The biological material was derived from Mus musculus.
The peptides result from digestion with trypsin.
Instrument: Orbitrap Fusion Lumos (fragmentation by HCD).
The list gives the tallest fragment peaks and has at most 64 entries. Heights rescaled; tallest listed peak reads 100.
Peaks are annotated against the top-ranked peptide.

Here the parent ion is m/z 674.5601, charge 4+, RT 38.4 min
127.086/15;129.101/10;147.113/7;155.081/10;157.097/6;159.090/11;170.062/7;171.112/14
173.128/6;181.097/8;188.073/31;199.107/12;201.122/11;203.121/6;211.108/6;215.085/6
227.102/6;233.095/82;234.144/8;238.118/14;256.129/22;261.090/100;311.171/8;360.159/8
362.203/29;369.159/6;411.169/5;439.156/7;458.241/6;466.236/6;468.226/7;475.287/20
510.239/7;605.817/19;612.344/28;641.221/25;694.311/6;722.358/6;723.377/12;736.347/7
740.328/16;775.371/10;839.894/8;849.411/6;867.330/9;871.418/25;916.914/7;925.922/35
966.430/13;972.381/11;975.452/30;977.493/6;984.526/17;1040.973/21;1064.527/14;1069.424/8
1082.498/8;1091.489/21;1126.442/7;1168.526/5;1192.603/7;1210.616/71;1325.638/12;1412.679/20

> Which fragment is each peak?
mz,ion
127.086,GP-CO internal
129.101,y1-H2O+
147.113,y1+
155.081,GP internal
157.097,VG internal
171.112,LG internal
181.097,PT-H2O internal
199.107,PT internal
227.102,PE internal
233.095,a2+
234.144,y2+
238.118,GPT-H2O internal
256.129,GPT internal
261.090,b2+
360.159,b3+
362.203,y4+
439.156,GDEH internal
475.287,y5+
605.817,y11++
612.344,y6+
694.311,y19+++
723.377,y7-NH3+
736.347,PELMQH internal
775.371,y14++
839.894,y15++
916.914,y17-H2O++
925.922,y17++
975.452,y18++
984.526,y9+
1040.973,y19++
1082.498,y20-H2O++
1091.489,y20++
1168.526,y22++
1192.603,y11-H2O+
1210.616,y11+
1325.638,y12+
1412.679,y13+

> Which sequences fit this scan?
MEVGPTMVGDEHSDPELMQHLGASK - near certain

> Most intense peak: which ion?
At m/z 261.090: b2+, corresponding to the first 2 residues (ME), charge 1+.

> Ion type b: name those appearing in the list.
b2 and b3.

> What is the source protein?
GTP cyclohydrolase 1 feedback regulatory protein (Gchfr, P99025), residues 12 to 36.